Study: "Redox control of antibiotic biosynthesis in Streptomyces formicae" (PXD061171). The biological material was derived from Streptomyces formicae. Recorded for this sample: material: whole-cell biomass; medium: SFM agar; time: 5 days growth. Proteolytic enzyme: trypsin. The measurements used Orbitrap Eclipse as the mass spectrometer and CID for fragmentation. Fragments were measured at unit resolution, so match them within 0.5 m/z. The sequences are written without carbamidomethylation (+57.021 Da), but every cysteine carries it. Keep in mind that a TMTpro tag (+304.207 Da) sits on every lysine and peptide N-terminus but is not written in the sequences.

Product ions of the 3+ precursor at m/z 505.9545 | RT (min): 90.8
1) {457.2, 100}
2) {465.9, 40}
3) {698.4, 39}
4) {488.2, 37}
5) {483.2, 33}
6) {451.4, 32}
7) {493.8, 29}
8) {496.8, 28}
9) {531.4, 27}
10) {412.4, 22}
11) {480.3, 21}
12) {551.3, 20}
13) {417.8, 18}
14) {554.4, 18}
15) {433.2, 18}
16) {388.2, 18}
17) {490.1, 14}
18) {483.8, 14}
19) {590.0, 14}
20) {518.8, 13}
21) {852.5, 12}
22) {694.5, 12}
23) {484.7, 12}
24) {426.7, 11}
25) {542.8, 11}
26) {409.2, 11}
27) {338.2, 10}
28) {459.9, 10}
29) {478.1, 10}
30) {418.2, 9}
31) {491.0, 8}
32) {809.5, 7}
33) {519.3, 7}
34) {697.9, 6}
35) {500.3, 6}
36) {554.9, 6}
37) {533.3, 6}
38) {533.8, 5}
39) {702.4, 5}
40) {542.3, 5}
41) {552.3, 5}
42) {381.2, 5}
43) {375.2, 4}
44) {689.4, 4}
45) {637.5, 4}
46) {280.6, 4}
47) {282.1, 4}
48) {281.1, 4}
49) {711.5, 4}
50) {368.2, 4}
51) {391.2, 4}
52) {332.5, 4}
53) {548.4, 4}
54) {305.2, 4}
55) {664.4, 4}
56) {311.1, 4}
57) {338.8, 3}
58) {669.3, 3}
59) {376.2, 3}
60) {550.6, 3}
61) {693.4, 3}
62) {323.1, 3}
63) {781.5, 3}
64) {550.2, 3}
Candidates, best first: {"IDFTALAAAYR": 0.99}
Modifications: only the fixed ones; Theoretical neutral mass: 1514.8418 Da; Intensity explained: 25%; Bond coverage: 7 of 10; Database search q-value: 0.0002; Source protein: cysteine-S-conjugate beta-lyase (KY5_7927c, A0A291QNB3); Species: Streptomyces formicae
Annotated peaks:
  338.2 y2
  409.2 y3
  480.3 y4
  551.3 y5
  664.4 y6
  368.2 y7++
  533.3 b2
  781.5 b4
  852.5 b5
  426.7 b5++
  483.2 b6++
  518.8 b7++
  554.4 b8++
  590.0 b9++
  417.8 b5-H2O++
  552.3 y5 iso1